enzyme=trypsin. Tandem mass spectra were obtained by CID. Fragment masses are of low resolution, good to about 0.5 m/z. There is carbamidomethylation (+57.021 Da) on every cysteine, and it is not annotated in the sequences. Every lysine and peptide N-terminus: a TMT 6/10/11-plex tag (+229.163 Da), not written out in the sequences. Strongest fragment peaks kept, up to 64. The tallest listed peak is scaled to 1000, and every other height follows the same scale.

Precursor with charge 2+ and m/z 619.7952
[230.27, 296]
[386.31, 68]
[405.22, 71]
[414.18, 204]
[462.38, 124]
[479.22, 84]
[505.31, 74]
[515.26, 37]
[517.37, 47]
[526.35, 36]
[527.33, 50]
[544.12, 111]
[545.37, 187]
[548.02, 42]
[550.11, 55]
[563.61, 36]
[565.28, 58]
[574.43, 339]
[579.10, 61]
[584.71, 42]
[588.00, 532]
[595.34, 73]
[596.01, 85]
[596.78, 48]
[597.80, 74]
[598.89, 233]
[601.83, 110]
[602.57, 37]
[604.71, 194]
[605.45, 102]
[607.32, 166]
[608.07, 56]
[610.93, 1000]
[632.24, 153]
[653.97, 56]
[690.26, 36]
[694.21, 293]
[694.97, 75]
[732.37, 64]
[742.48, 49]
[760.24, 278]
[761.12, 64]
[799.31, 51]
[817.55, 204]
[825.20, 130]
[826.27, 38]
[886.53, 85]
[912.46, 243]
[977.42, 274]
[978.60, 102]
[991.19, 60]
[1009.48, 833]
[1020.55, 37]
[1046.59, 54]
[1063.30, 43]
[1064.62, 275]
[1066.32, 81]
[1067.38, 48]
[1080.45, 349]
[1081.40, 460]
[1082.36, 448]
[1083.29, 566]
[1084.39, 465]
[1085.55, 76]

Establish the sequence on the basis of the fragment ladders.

At charge 2+, a precursor m/z of 619.7952 gives a neutral mass of 1237.576 Da.

y ions: C-terminus first, starting mass water plus a proton (19.018):
y ion 479.22: +460.20 = an unresolved gap
y ion 607.32: +128.10 = Q
y ion 694.21: +86.89 = S
y ion 825.20: +130.99 = M
y ion 912.46: +87.26 = S
What is left from the last y ion to MH+: 326.12 = P with the terminal +229.16

In the b series, reading runs from the N-terminus and begins at a proton (1.007):
b2 414.18: +413.17 = a gap (could be A + L/I, or P + S, after taking off the terminal +229.16, in either order)
b3 545.37: +131.19 = M
b4 632.24: +86.87 = S
b5 760.24: +128.00 = Q
b6 817.55: +57.31 = G
b7 977.42: +159.87 = C(+57.02)
b8 1064.62: +87.20 = S
From: last b ion; to: whole peptide (MH+ - H2O); difference: 155.95 = R

So the match is PSMSQGCSR, and its mass works out to 1237.575 Da.

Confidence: high
Matched peaks: y4 = 479.22, y5 = 607.32, y6 = 694.21, y7 = 825.20, y8 = 912.46, b2 = 414.18, b3 = 545.37, b4 = 632.24, b5 = 760.24, b6 = 817.55, b7 = 977.42, b8 = 1064.62, y3-NH3 = 405.22, b3-H2O = 527.33, b5-H2O = 742.48, b6-H2O = 799.31, b8-H2O = 1046.59, a2 = 386.31, a3 = 517.37, a5 = 732.37, p-H2O 2+ = 610.93, b5 13C = 761.12, y7 13C = 826.27, b7 13C = 978.60